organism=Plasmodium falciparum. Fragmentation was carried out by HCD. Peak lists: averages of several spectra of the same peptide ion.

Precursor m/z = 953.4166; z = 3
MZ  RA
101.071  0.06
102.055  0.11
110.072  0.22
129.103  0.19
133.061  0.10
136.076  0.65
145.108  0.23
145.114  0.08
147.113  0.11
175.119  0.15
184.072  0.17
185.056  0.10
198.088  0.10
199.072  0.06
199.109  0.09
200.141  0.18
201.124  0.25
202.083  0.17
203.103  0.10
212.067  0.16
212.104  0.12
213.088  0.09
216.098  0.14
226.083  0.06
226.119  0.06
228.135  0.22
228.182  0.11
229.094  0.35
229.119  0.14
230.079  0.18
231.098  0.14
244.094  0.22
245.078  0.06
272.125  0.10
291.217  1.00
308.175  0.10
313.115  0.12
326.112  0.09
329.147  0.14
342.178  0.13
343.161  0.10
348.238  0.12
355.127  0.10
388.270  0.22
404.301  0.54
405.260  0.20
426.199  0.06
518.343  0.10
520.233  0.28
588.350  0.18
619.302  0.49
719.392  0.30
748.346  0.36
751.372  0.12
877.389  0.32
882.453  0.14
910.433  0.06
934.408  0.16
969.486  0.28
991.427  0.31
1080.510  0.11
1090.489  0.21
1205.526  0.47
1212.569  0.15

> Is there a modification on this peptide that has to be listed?
Yes. Modification(s): an iTRAQ 4-plex tag on the N-terminus, carbamidomethylation on C2, phosphorylation on S19 and an iTRAQ 4-plex tag on K22.

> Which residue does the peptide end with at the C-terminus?
K = lysine.

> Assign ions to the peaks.
y1 = 291.217 | y2 = 404.301 | b3 = 520.233 | b4 = 619.302 | b5 = 748.346 | b6 = 877.389 | b7 = 934.408 | b8 = 991.427 | b10 = 1205.526 | y4-H3PO4 = 588.350 | y5-H3PO4 = 719.392 | y6-H3PO4 = 882.453 | y7-H3PO4 = 969.486 | y9-H3PO4 = 1212.569 | int(QS-H2O) = 198.088 | int(VE-CO) = 201.124 | int(TE-CO) = 203.103 | int(TE-H2O) = 213.088 | int(QS) = 216.098 | int(VE) = 229.119 | int(TE) = 231.098 | int(DQ) = 244.094 | int(ED) = 245.078 | int(GVD) = 272.125 | int(GGVD) = 329.147 | int(NVE) = 343.161 | imm Q = 101.071 | imm E = 102.055 | imm Y = 136.076 | whole tag = 145.108

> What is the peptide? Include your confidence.
[iTRAQ4plex]-TC[Carbamidomethyl]NVEEGGVDITEDQSYMS[Phospho]DLK[iTRAQ4plex]
How sure: very strong

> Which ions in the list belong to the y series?
y1 and y2.